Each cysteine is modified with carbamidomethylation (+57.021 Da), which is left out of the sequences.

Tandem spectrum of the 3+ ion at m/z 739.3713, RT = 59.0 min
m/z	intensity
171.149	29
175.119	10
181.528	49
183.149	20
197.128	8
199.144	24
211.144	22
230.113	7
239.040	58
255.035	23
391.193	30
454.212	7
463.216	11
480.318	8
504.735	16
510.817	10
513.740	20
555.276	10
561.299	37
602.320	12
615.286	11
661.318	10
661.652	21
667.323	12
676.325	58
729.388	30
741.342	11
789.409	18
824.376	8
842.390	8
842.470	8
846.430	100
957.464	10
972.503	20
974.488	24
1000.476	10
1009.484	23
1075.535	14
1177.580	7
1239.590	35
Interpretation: VVPLAGTDGETTTQGLDGLSER
Assignment confidence: 0.90
PTMs: none | Chemical formula: C92H154N26O37 | Calculated monoisotopic mass: 2215.0968 Da | Precursor error: -2.1 ppm | Intensity explained: 54% | Protein: Fructose-bisphosphate aldolase C (ALDOC, P09972) | Location: 113-134 | Protein's organism: Homo sapiens | Measured neutral mass: 2215.092 Da | Order not shown by the fragments: P3-A5, G6-T12, G18-L19, S20-E21
Ion assignments: a2 = 171.149 | y1 = 175.119 | internal-PL-CO = 183.149 | internal-VP = 197.128 | b2 = 199.144 | internal-PL = 211.144 | internal-TQ = 230.113 | y3 = 391.193 | b5 = 480.318 | internal-PLAGTD = 555.276 | y5 = 561.299 | y6 = 676.325 | y7 = 789.409 | y8 = 846.430 | y9-NH3 = 957.464 | y9 = 974.488 | y20-H2O++ = 1000.476 | y20++ = 1009.484 | y10 = 1075.535

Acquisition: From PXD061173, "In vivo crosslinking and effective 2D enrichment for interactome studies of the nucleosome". Organism of origin: Homo sapiens. Recorded for this sample: strain: K562; material: whole cells; treatment: in vivo crosslinking with DSBSO; dose: 2 mM DSBSO; extract: DBCO bead affinity enrichment of crosslinked peptides, size exclusion fractionation; fraction: SEC fraction 10. The digestion used trypsin. Spectra were recorded on Orbitrap Eclipse using HCD fragmentation.